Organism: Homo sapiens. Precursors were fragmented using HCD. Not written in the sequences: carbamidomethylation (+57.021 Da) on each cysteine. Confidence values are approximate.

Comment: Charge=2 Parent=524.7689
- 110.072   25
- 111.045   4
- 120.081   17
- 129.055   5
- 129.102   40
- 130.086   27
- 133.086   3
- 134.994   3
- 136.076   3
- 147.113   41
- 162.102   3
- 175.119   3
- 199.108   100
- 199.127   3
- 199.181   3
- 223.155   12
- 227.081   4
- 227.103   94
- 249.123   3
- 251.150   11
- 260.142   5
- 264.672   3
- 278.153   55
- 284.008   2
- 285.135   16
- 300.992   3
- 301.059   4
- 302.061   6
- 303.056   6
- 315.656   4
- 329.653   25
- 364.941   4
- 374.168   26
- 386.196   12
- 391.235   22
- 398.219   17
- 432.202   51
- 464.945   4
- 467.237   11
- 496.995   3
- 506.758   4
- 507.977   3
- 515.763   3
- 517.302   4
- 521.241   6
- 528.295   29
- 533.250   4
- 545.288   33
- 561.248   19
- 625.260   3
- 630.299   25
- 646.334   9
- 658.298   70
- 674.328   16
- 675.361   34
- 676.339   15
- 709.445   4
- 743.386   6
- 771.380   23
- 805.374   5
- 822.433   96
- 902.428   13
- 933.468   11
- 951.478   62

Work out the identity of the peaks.
147.113 y1
278.153 y2
391.235 y3
528.295 y4
675.361 y5
822.433 y6
951.478 y7
227.103 b2
374.168 b3
521.241 b4
658.298 b5
329.653 b5++
771.380 b6
386.196 b6++
902.428 b7
129.102 y1-H2O
130.086 y1-NH3
260.142 y2-H2O
933.468 y7-H2O
467.237 y7-H2O++
199.108 a2
630.299 a5
743.386 a6
515.763 precursor-H2O++
223.155 int(HI-CO)
251.150 int(HI)
285.135 int(FH)
398.219 int(FHI)
432.202 int(FFH)
545.288 int(FFHI)
561.248 int(EFFH)
110.072 H immonium
120.081 F immonium

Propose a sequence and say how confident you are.
PEFFHIMK - 0.99

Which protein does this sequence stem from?
L-aminoadipate-semialdehyde dehydrogenase-phosphopantetheinyl transferase (AASDHPPT, Q9NRN7), residues 142 to 149.

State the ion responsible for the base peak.
At m/z 199.108 the ion is a2, which denotes the first 2 residues (PE), charge 1+, minus CO.

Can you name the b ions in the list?
b2, b3, b4, b5, b6 and b7.

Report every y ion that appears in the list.
y1, y2, y3, y4, y5, y6 and y7.